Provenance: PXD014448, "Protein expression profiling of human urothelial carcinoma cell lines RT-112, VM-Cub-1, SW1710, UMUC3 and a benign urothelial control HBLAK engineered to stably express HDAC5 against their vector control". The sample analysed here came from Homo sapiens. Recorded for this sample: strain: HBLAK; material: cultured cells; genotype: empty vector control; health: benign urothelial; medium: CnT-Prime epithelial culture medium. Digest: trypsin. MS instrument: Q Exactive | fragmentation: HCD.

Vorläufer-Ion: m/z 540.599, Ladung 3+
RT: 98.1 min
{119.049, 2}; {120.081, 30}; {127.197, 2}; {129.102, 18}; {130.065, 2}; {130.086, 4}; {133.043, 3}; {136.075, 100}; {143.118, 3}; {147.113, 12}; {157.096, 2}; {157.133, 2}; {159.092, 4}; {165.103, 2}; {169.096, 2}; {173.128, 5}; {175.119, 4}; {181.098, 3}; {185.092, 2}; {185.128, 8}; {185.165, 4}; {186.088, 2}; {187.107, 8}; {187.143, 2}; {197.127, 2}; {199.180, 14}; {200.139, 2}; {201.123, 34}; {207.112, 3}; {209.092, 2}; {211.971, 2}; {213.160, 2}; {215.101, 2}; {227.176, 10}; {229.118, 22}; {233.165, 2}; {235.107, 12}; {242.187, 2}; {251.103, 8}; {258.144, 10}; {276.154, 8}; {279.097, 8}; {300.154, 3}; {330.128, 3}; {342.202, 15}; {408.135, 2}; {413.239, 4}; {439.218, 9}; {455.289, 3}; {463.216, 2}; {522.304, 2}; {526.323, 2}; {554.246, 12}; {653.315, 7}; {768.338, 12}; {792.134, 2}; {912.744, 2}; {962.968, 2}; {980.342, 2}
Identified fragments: y1 +K (147.113); y2 +E (276.154); y3 +Y (439.218); y4 +D (554.246); y5 +V (653.315); y6 +D (768.338); b2 +DL (229.118); b3 +L (342.202); b4 +I (455.289); b5 +A (526.323); y1-H2O (129.102); y1-NH3 (130.086); y2-H2O (258.144); a2 (201.123); IA-CO internal (157.133); IA internal (185.128); DV-CO internal (187.107); LL-CO internal (199.180); AY-CO internal (207.112); DV internal (215.101); LL internal (227.176); AY internal (235.107); YD-CO internal (251.103); YD internal (279.097); DVD internal (330.128); immonium Y (136.075)
Plausible peptides: {"DLLIAYYDVDYEK": "99%"}
Elemental formula: C76H110N14O25
Intensity explained: 76%
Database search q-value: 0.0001
Protein match: Protein disulfide-isomerase A3 (PDIA3, P30101)
Protein positions: 259-271
Neutral mass: 1618.775 Da